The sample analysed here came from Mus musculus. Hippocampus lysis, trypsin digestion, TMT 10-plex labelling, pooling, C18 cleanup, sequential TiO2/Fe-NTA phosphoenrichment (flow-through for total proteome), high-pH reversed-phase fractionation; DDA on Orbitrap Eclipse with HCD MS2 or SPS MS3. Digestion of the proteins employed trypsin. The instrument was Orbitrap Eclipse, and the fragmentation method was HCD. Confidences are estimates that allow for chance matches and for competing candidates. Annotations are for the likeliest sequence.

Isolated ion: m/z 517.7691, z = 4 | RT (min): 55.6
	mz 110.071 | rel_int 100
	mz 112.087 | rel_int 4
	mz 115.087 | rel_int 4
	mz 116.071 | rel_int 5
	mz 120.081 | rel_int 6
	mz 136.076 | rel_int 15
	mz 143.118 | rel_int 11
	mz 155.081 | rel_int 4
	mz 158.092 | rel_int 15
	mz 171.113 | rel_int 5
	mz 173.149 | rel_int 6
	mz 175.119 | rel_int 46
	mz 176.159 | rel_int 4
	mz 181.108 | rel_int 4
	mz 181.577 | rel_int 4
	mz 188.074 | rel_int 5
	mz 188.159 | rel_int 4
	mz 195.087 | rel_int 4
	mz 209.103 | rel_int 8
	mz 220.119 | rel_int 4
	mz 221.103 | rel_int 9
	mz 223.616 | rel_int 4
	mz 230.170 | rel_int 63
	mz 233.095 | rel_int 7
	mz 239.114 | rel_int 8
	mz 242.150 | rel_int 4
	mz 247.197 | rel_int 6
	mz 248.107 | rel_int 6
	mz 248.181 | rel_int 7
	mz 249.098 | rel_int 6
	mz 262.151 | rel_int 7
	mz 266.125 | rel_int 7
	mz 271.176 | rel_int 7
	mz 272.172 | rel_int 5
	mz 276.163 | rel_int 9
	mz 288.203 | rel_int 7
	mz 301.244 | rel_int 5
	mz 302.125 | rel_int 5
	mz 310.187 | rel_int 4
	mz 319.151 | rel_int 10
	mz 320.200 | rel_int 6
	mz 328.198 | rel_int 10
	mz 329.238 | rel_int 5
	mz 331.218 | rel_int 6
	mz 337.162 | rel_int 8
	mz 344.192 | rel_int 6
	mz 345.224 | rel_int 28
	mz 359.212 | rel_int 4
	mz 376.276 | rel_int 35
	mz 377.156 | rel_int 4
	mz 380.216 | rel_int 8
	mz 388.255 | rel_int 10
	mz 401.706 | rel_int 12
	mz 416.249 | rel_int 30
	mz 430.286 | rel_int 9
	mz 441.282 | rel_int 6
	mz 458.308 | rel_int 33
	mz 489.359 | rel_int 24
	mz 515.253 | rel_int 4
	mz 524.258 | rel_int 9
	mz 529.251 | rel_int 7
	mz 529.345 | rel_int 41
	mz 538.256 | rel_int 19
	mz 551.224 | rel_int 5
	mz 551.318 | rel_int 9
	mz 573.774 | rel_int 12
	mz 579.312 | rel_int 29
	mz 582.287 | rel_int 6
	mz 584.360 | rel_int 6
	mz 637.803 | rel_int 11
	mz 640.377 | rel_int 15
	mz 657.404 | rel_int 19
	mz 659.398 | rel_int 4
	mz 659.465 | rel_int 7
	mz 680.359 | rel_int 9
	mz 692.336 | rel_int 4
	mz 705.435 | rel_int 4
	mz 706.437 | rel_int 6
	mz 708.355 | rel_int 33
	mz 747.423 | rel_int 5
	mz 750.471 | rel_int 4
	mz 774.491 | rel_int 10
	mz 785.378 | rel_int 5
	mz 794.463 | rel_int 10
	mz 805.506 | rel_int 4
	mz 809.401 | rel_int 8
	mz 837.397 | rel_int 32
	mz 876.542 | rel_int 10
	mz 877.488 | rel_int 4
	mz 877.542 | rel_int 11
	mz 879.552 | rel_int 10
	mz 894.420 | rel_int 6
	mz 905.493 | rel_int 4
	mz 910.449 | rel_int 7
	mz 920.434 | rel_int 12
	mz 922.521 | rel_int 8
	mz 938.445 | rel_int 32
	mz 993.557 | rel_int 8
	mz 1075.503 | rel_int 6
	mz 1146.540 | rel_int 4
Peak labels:
| m/z | ion |
|---|---|
| 175.119 | y1 |
| 288.203 | y2 |
| 345.224 | y3 |
| 458.308 | y4 |
| 529.345 | y5 |
| 657.404 | y6 |
| 794.463 | y7 |
| 922.521 | y8 |
| 993.557 | y9 |
| 416.249 | b1 |
| 579.312 | b2 |
| 708.355 | b3 |
| 837.397 | b4 |
| 938.445 | b5 |
| 1075.503 | b6 |
| 538.256 | b6++ |
| 1146.540 | b7 |
| 573.774 | b7++ |
| 637.803 | b8++ |
| 158.092 | y1-NH3 |
| 271.176 | y2-NH3 |
| 328.198 | y3-NH3 |
| 441.282 | y4-NH3 |
| 640.377 | y6-NH3 |
| 905.493 | y8-NH3 |
| 920.434 | b5-H2O |
| 529.251 | b6-H2O++ |
| 388.255 | a1 |
| 551.318 | a2 |
| 680.359 | a3 |
| 809.401 | a4 |
| 910.449 | a5 |
| 143.118 | LG-CO internal |
| 171.113 | LG internal |
| 181.108 | HA-CO internal |
| 209.103 | HA internal |
| 221.103 | TH-H2O internal |
| 239.114 | TH internal |
| 242.150 | ALG internal |
| 266.125 | QH internal |
| 337.162 | HAQ internal |
| 110.071 | imm. H |
| 112.087 | imm. R-NH3 |
| 136.076 | imm. Y |
| 230.170 | intact tag |
Best candidate: [+229.1629]-WYEETHAQHQALGIR
Match confidence: firm
Theoretical neutral mass: 2067.0489 Da
Precursor mass error: -0.8 ppm
Bonds covered: 14 of 14
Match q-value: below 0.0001
Protein: Microtubule-associated protein 1S (Map1s, Q8C052)
Taxon: Mus musculus
Neutral mass: 2067.047 Da
Order not shown by the fragments: none